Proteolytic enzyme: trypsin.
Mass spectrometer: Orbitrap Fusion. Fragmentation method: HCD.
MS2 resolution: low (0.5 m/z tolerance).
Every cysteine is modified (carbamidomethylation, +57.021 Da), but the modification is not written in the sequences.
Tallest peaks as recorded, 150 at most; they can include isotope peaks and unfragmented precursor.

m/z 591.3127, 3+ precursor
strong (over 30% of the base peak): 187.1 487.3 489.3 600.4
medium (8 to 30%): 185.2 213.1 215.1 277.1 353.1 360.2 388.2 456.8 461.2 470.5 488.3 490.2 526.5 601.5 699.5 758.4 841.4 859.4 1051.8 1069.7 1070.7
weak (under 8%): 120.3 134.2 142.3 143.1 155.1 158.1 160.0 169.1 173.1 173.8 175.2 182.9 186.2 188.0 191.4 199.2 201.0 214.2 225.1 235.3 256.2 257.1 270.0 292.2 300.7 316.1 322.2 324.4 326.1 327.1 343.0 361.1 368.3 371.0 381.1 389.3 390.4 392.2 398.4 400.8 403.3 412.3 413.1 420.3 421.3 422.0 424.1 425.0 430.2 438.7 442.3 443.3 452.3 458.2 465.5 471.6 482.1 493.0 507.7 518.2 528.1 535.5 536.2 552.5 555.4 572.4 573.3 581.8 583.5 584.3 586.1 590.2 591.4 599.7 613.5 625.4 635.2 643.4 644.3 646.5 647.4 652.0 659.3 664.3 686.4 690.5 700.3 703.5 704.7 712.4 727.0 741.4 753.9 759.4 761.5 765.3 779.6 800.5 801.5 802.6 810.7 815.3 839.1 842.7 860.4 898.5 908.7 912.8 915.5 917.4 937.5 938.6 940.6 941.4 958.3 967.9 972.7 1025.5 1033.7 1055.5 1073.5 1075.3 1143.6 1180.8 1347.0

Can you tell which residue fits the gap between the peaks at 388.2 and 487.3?
Observed 99.1, residue mass 99.1, matched to valine (V).

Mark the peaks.
600.4: y5+
187.1: a2+
487.3: y4+
1069.7: y10+
601.5: y5+ isotope
388.2: y3+
215.1: b2+
488.3: y4+ isotope
699.5: y6+
526.5: y10-H2O++
1070.7: y10+ isotope
535.5: y10++
175.2: y1+
779.6: y14++
389.3: y3+ isotope
1073.5: b10+

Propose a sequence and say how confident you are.
* TIPDFEPGDTVIVNVR	very strong, 99%

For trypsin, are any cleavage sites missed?
Zero.